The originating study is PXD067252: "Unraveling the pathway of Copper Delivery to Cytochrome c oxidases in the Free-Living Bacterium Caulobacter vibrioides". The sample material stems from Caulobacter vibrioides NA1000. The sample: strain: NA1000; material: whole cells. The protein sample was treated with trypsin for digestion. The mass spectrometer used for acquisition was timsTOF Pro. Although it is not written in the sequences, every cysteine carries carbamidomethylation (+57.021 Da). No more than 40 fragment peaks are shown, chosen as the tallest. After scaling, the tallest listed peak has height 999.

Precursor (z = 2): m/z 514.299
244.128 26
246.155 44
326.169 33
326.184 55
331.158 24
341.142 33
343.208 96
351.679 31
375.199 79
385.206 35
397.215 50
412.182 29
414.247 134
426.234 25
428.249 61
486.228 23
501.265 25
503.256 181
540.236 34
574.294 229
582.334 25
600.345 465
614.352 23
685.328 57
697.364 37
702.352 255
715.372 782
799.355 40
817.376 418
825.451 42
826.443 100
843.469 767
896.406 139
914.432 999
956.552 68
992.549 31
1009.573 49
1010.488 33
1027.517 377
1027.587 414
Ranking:
* AIKDSVAPAR (0.99)
Cleavages seen: 7 of 9
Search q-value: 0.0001
Protein match: Conserved hypothetical cytosolic protein (CCNA_01109, A0A0H3C8N6)
Neutral mass: 1026.583 Da
Peak identities:
244.128 int. KD
246.155 y2
326.184 y3-NH3
331.158 int. KDS
343.208 y3
397.215 y4-NH3
414.247 y4
428.249 b4
582.334 y6-H2O
600.345 y6
614.352 b6
697.364 y7-H2O
715.372 y7
825.451 y8-H2O
826.443 y8-NH3
843.469 y8
956.552 y9
1027.587 p
Further peaks fit a co-eluting peptide: LPDQAQEAR, charge 2, m/z 514.26; its peaks: b3 326.169, y3 375.199, y4 503.256, y5 574.294, y6 702.352, y7 817.376, y8 914.432